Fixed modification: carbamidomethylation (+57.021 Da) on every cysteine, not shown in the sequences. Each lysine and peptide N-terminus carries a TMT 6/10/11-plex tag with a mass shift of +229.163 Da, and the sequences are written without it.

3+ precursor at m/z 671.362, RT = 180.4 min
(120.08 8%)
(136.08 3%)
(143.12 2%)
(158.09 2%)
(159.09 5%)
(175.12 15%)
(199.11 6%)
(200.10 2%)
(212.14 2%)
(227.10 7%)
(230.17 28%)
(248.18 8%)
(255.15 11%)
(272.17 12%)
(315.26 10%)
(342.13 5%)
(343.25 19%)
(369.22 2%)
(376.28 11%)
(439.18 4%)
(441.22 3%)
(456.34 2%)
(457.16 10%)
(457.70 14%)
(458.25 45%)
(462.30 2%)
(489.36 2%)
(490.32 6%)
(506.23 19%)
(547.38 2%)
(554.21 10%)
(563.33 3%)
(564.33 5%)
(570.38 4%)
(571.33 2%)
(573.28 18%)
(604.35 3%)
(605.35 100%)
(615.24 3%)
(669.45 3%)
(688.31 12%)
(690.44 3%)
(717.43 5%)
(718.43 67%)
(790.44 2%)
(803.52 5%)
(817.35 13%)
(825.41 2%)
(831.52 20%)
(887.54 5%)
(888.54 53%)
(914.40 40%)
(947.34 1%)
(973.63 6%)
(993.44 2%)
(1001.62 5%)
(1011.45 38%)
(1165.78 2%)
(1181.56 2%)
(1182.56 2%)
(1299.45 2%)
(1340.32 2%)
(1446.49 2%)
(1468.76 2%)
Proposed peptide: IFDLIGLPPEDDWPR (99%)
Elemental formula: C92[13C]4H143N20[15N]O26 | Cleavages seen: 14 of 14 | Source protein: Cyclin-dependent kinase 4 (CDK4, P11802) | Protein's organism: Homo sapiens
Interpreted peaks:
(120.08 8%) [immonium F]
(136.08 3%) [none]
(143.12 2%) [none]
(158.09 2%) [y1-NH3]
(159.09 5%) [immonium W]
(175.12 15%) [y1]
(199.11 6%) [int PE-CO]
(200.10 2%) [none]
(212.14 2%) [none]
(227.10 7%) [int PE]
(230.17 28%) [tag ion]
(248.18 8%) [none]
(255.15 11%) [y2-NH3]
(272.17 12%) [y2]
(315.26 10%) [a1]
(342.13 5%) [int PED]
(343.25 19%) [b1]
(369.22 2%) [none]
(376.28 11%) [none]
(439.18 4%) [int PPED]
(441.22 3%) [y3-NH3]
(456.34 2%) [none]
(457.16 10%) [int PEDD]
(457.70 14%) [y7 2+]
(458.25 45%) [y3]
(462.30 2%) [none]
(489.36 2%) [none]
(490.32 6%) [b2]
(506.23 19%) [y8 2+]
(547.38 2%) [none]
(554.21 10%) [int PPEDD]
(563.33 3%) [none]
(564.33 5%) [none]
(570.38 4%) [none]
(571.33 2%) [none]
(573.28 18%) [y4]
(604.35 3%) [none]
(605.35 100%) [b3]
(615.24 3%) [none]
(669.45 3%) [none]
(688.31 12%) [y5]
(690.44 3%) [a4]
(717.43 5%) [none]
(718.43 67%) [b4]
(790.44 2%) [none]
(803.52 5%) [a5]
(817.35 13%) [y6]
(825.41 2%) [none]
(831.52 20%) [b5]
(887.54 5%) [none]
(888.54 53%) [b6]
(914.40 40%) [y7]
(947.34 1%) [none]
(973.63 6%) [a7]
(993.44 2%) [y8-H2O]
(1001.62 5%) [b7]
(1011.45 38%) [y8]
(1165.78 2%) [none]
(1181.56 2%) [y10]
(1182.56 2%) [y10 M+1]
(1299.45 2%) [none]
(1340.32 2%) [none]
(1446.49 2%) [none]
(1468.76 2%) [none]

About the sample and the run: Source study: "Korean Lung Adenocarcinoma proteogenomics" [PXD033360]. This one is from Homo sapiens. Conditions of this sample: material: lung tissue; clinical group: never-smoker lung adenocarcinoma without EGFR or ALK alteration; extract: tryptic peptides, high-pH reversed-phase fraction, global proteome; fraction: 9. The digestion used trypsin. Acquisition details: instrument Q Exactive, fragmentation HCD.